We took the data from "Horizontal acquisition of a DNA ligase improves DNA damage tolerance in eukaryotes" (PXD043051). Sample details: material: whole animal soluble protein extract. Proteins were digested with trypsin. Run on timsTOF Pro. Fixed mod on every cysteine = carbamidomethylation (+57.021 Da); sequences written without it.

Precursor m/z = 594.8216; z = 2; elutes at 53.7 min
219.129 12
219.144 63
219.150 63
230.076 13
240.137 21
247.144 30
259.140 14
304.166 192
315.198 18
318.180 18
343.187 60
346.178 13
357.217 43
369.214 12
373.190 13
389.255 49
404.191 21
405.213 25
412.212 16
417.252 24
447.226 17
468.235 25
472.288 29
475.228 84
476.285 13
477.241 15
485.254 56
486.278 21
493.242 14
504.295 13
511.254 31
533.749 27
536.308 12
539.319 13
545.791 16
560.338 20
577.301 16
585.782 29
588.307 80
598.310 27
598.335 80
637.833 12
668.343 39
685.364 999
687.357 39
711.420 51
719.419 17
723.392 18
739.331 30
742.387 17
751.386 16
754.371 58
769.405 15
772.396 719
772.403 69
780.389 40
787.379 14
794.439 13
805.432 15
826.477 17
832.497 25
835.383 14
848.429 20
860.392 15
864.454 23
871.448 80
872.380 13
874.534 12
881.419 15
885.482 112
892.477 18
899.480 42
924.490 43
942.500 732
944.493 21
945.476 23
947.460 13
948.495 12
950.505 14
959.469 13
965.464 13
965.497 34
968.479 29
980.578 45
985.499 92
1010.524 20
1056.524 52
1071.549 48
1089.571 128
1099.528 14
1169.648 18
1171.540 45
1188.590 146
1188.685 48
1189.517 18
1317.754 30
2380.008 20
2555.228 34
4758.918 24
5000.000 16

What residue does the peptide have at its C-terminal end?
R (arginine).

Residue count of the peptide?
The peptide has 11 residues.

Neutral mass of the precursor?
By the relation M = (m/z − 1.00728) × 2, M is 1187.629 Da.

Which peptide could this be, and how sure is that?
#1 VFGLSPLANDR: confident

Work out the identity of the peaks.
219.150 → a2
230.076 → internal-ND
247.144 → b2
304.166 → b3
318.180 → internal-FGL
343.187 → y6++
369.214 → internal-SPLA
389.255 → a4
404.191 → y3
405.213 → internal-FGLS
417.252 → b4
475.228 → y4
486.278 → b5-H2O
511.254 → internal-PLAND
588.307 → y5
668.343 → y6-NH3
685.364 → y6
772.396 → y7
885.482 → y8
924.490 → y9-H2O
942.500 → y9
1071.549 → y10-H2O
1089.571 → y10

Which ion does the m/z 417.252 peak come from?
Identity of m/z 417.252: b4 - the first 4 residues (VFGL), charge 1+.

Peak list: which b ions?
b2, b3 and b4.